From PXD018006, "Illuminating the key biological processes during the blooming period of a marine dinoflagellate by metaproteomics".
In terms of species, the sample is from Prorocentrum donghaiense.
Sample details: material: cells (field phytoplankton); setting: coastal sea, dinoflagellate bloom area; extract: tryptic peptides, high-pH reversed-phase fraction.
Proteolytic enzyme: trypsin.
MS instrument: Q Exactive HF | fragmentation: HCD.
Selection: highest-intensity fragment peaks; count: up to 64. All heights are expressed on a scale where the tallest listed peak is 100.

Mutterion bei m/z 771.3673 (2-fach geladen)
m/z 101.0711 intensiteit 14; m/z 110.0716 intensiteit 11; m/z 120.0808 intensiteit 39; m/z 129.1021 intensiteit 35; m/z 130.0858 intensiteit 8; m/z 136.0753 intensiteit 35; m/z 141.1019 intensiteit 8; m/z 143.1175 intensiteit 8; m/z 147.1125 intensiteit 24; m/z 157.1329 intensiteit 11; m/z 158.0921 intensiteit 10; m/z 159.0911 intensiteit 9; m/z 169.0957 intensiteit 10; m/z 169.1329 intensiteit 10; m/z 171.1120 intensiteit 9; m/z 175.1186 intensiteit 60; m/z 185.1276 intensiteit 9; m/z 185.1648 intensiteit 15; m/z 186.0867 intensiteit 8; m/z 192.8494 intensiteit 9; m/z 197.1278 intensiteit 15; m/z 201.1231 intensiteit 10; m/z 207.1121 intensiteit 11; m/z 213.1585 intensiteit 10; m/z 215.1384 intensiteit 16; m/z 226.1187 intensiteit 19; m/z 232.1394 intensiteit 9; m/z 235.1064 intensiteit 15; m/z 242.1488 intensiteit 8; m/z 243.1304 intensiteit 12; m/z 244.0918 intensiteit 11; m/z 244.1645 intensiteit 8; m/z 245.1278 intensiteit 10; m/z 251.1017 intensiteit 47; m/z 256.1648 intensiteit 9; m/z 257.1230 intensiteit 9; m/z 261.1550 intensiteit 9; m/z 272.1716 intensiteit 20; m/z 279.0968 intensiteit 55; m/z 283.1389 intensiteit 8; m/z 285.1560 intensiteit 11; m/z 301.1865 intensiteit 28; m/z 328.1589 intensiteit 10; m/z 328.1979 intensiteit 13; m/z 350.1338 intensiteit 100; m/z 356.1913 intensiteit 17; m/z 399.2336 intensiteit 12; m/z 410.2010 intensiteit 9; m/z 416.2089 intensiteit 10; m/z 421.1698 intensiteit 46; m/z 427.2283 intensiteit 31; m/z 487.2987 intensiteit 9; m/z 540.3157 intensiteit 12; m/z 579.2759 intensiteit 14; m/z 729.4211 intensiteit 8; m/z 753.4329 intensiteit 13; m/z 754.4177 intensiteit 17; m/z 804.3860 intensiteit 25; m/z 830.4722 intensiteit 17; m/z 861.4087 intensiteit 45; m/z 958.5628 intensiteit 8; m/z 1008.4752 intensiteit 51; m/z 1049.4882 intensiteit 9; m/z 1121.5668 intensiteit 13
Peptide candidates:
* DYAAIFGPQYN[Deamidated]GPK: 99%
Modified residues: deamidation on N11
Theoretical neutral mass: 1540.7198 Da
Precursor error: +0.2 ppm
Intensity explained: 57%
Bonds covered: 11 of 13
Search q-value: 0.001
Identified fragments: 350.13 b3 | 279.10 b2 | 1008.48 y9 | 251.10 a2 | 421.17 b4 | 861.41 y8 | 120.08 immonium F | 129.10 y1-H2O | 136.08 immonium Y | 301.19 y3 | 804.39 y7 | 147.11 y1 | 226.12 int. PQ | 235.11 int. YA | 101.07 immonium Q | 579.28 y5 | 1121.57 y10 | 207.11 int. YA-CO | 157.13 int. AI-CO | 416.21 y4 | 256.16 int. AAI | 185.13 int. AI | 244.16 y2 | 130.09 y1-NH3 | 283.14 int. GPQ